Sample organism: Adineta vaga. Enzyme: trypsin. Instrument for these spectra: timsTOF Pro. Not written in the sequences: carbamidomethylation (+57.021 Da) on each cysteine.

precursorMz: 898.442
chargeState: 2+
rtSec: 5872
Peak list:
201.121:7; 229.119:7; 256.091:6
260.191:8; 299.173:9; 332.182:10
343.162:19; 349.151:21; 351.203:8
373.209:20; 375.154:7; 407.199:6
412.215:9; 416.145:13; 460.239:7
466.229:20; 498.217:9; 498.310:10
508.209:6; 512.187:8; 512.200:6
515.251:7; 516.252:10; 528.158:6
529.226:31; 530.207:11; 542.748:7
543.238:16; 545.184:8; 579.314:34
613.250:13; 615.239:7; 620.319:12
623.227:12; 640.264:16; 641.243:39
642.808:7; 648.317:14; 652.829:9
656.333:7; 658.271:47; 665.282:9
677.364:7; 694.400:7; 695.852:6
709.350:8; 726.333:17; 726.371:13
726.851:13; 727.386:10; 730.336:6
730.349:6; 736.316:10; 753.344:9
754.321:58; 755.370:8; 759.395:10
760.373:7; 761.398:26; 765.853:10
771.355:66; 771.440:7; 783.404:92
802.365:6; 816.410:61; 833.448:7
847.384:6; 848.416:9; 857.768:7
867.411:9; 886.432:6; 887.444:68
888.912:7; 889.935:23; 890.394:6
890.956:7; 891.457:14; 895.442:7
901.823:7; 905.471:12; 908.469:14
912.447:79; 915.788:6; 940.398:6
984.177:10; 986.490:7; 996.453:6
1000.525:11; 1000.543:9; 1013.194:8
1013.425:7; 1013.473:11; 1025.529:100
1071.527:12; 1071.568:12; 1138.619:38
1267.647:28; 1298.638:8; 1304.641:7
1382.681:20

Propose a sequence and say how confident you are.
  IDNADELLEGFLDGFK (0.99)

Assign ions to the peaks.
m/z 201.12: a2
m/z 229.12: b2
m/z 343.16: b3
m/z 351.20: y3
m/z 466.23: y4
m/z 512.20: b5-NH3
m/z 529.23: b5
m/z 579.31: y5
m/z 640.26: b6-H2O
m/z 641.24: b6-NH3
m/z 658.27: b6
m/z 709.35: y6-NH3
m/z 753.34: b7-H2O
m/z 754.32: b7-NH3
m/z 771.36: b7
m/z 783.40: y7
m/z 867.41: b8-NH3
m/z 889.94: precursor-NH3^2+
m/z 912.45: y8
m/z 996.45: b9-NH3
m/z 1013.47: b9
m/z 1025.53: y9
m/z 1138.62: y10
m/z 1267.65: y11
m/z 1382.68: y12

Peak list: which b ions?
b2, b3, b5, b6, b7 and b9.

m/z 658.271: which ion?
m/z 658.271: b6, the first 6 residues (IDNADE), charge 1+.